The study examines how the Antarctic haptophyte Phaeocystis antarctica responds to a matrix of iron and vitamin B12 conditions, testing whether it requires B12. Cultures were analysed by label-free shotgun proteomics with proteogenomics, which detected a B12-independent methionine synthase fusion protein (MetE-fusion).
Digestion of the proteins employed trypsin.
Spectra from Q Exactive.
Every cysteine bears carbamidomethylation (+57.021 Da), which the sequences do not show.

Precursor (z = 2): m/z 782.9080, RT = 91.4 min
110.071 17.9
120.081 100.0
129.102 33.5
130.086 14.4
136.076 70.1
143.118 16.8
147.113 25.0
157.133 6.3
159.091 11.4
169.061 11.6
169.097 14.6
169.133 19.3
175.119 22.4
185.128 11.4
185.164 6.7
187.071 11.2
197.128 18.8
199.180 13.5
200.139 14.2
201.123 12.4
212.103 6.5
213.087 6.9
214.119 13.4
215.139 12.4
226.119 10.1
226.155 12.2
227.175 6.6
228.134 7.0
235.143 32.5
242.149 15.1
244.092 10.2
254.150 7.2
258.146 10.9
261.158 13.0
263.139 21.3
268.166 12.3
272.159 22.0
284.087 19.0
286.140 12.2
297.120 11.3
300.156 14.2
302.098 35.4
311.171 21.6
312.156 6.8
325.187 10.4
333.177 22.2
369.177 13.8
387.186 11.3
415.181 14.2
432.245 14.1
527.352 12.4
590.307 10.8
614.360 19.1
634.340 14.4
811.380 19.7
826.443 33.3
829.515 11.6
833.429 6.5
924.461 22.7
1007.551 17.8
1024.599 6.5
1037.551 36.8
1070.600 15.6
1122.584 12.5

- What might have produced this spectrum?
  EGDLILLSEYVGEK (prob. 0.99)

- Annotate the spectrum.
  y1 = 147.113, y3 = 333.177, y4 = 432.245, y7 = 811.380, y8 = 924.461, y9 = 1037.551, b2 = 187.071, b3 = 302.098, b4 = 415.181, y1-18 = 129.102, y1-17 = 130.086, y2-18 = 258.146, b2-18 = 169.061, b3-18 = 284.087, a4 = 387.186, internal GDL = 286.140, Imm-Y = 136.076

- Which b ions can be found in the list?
  b2, b3 and b4.

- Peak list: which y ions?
  y1, y3, y4, y7, y8 and y9.

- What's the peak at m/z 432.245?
  The annotation at m/z 432.245 is y4, which stands for the last 4 residues (VGEK), charge 1+.